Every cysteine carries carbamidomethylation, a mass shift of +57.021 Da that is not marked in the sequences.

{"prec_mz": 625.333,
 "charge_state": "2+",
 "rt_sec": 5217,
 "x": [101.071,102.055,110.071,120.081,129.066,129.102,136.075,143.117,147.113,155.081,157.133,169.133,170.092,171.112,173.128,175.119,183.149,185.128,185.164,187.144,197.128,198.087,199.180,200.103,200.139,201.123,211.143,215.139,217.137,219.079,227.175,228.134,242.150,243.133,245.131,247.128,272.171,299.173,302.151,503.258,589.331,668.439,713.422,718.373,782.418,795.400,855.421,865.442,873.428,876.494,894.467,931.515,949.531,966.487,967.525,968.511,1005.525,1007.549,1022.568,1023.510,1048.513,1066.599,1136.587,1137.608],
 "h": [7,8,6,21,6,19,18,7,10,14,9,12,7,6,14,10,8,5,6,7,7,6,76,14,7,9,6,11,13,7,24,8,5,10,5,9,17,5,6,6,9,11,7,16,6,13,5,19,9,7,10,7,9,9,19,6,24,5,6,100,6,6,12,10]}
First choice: LMENDIVLFR
Confidence: fairly high, 90%
Other contenders: none found
Backbone bonds with an ion: 4 of 9
Order taken from the database: N4-F9
Peaks accounted for:
1005.525,y8
120.081,imm F
217.137,a2
1136.587,y9
175.119,y1
102.055,imm E
876.494,y7
245.131,b2
Probably co-isolated: IIGTFEEITAR/2 at m/z 625.34, with b2 227.175, y5 589.331, y6 718.373, y7 865.442, y8 966.487, y9 1023.510

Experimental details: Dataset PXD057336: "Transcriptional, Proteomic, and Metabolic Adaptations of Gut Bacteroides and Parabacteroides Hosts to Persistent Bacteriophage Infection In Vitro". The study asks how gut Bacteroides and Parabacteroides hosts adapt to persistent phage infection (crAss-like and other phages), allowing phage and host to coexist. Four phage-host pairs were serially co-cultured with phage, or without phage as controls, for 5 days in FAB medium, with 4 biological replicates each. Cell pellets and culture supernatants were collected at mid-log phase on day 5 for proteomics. For digestion, trypsin was used. Spectra from Orbitrap Exploris 480, fragmentation method HCD.